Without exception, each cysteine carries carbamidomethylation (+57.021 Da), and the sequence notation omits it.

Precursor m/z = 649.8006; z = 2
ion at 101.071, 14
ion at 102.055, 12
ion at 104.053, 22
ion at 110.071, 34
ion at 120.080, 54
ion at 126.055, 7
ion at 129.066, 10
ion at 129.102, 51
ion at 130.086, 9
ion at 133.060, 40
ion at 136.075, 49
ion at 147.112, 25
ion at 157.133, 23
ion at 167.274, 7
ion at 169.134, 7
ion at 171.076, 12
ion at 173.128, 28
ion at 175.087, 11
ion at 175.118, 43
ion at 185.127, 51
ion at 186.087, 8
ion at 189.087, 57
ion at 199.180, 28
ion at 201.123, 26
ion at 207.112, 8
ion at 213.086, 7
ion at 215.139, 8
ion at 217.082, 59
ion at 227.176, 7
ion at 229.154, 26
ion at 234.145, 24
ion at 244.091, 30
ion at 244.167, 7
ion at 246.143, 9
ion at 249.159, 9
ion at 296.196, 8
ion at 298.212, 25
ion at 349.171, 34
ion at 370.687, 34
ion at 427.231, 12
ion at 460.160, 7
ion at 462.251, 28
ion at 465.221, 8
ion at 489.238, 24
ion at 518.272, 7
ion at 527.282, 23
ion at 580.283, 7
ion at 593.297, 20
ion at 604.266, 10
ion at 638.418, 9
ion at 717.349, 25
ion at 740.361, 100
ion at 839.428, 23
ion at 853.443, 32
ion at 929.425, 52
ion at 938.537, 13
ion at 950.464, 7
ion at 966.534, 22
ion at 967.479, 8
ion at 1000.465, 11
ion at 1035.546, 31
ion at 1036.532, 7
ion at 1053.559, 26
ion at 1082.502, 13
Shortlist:
1. SEDQVFMIDSK	0.99
Modified residues: none
Formula: C55H87N13O21S
Monoisotopic mass: 1297.5860 Da
Precursor mass error: +0.5 ppm
Bonds covered: 9 of 10
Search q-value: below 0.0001
Protein: Semaphorin-3C (Sema3c, Q62181)
Protein's organism: Mus musculus
Precursor neutral mass: 1297.587 Da
Residues whose order the peaks leave open: S1-E2
Assigned peaks: 101.071: imm. Q, 102.055: imm. E, 104.053: imm. M, 120.080: imm. F, 129.102: y1-18, 130.086: y1-17, 147.112: y1, 189.087: a2, 217.082: b2, 234.145: y2, 349.171: y3, 370.687: y6^2, 460.160: b4, 462.251: y4, 593.297: y5, 740.361: y6, 839.428: y7, 950.464: y8-17, 967.479: y8, 1082.502: y9

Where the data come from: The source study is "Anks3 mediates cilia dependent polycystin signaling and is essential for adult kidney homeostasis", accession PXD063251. The biological source of the sample is Mus musculus. The sample: strain: Pkd1 flox/flox; Pax8rtTA; TetOCre; material: primary kidney cell culture; extract: anti-Anks3 immunoprecipitate, 75 kDa gel band. Peptides were generated by digestion with trypsin. Run on Q Exactive Plus.